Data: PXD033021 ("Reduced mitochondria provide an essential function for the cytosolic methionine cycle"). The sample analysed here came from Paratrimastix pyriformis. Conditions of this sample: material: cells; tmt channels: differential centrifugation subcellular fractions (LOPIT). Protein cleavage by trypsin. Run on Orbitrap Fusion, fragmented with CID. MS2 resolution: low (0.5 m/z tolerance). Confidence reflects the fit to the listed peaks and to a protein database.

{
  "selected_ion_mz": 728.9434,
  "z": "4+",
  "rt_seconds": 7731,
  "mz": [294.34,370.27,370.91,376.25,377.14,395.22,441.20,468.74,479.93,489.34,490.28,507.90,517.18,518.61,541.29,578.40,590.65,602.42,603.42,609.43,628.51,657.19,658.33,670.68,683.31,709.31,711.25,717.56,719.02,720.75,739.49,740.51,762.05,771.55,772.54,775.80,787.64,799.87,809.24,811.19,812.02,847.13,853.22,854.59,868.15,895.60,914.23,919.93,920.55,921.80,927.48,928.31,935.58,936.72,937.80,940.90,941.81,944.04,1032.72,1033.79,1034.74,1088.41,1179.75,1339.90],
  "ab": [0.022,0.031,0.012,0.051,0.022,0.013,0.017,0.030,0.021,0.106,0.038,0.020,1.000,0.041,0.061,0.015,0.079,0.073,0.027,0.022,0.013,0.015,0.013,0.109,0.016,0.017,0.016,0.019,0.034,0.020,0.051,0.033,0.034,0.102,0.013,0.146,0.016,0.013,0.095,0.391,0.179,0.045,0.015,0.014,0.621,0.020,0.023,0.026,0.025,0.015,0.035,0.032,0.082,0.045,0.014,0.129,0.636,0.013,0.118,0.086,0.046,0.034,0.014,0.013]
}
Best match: [TMT6plex]-EVTRPLQAGSAPLAIFPPVHLLK[TMT6plex]
ID confidence: 99%
PTMs: a TMT 6/10/11-plex tag on the N-terminus and a TMT 6/10/11-plex tag on K23
Chemical formula: C131[13C]8H228N32[15N]2O33
Mass error: +1.0 ppm
Cleavages seen: 10 of 22
Organism: Paratrimastix pyriformis
Neutral mass: 2911.744 Da
Order not fixed by the main ion series: E1-A11, I15-F16, P18-V19
Peak labels: 370.27 y4^2, 376.25 y1, 489.34 y2, 490.28 y2 M+1, 517.18 y7^2, 541.29 b3-H2O, 602.42 y3, 603.42 y3 M+1, 670.68 b11^2, 719.02 b12^2, 739.49 y4, 771.55 b20^3, 775.80 b13^2, 809.24 b21^3, 811.19 b14^2, 935.58 y6, 936.72 y6 M+1, 940.90 b16^2, 1032.72 y7, 1033.79 y7 M+1